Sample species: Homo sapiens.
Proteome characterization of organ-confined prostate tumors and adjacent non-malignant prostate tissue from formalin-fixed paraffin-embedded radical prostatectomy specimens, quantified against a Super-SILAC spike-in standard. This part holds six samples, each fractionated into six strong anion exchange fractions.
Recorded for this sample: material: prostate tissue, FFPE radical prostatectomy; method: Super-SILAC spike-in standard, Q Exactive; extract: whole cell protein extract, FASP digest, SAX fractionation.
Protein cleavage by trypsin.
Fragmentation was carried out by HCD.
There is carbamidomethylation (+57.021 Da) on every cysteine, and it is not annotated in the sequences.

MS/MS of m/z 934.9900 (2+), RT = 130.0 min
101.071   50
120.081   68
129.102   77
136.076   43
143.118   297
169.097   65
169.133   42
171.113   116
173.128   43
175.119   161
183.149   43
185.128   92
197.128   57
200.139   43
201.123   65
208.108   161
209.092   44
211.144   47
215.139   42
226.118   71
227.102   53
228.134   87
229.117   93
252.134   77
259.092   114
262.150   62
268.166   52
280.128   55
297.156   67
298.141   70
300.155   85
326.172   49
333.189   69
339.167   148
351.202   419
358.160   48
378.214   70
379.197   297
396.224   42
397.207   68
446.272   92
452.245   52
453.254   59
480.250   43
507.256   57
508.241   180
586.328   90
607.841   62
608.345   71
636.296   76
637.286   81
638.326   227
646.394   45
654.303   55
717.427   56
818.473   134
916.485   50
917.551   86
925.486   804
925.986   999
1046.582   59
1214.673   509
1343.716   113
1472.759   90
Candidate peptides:
1. QPAVEEPAEVTATVLASR selected as M+1 (very likely)
Mods: none
Elemental formula: C80H134N22O29
Monoisotopic mass: 1866.9687 Da
Explained intensity: 76%
Backbone bonds with an ion: 13 of 17
From protein: Intercellular adhesion molecule 3 (ICAM3, P32942)
Species: Homo sapiens
Observed mass: 1867.965 Da (M+1 peak)
Ions assigned: 925.99 parent-17(2+) | 925.49 parent-18(2+) | 1214.67 y12 | 143.12 internal-AV-28 | 379.20 b4-17 | 508.24 b5-17 | 175.12 y1 | 208.11 b2-18 | 818.47 y8 | 171.11 internal-AV | 259.09 internal-EE | 1343.72 y13 | 229.12 internal-VE | 185.13 internal-LA | 446.27 y4 | 1472.76 y14 | 300.16 internal-AVE | 637.29 b6-17 | 636.30 b6-18 | 226.12 b2 | 608.35 y12(2+) 13C | 298.14 internal-EPA | 378.21 b4-18 | 333.19 y3 | 397.21 internal-PAVE | 297.16 b3 | 169.10 internal-PA | 201.12 internal-VT | 607.84 y12(2+) | 262.15 y2 | 1046.58 y10 | 507.26 b5-18 | 717.43 y7 | 654.30 b6 | 280.13 b3-17 | 227.10 internal-EP | 268.17 internal-PAV | 101.07 a1 | 358.16 internal-VEE | 646.39 y6 | 209.09 b2-17 | 173.13 internal-VT-28 | 396.22 b4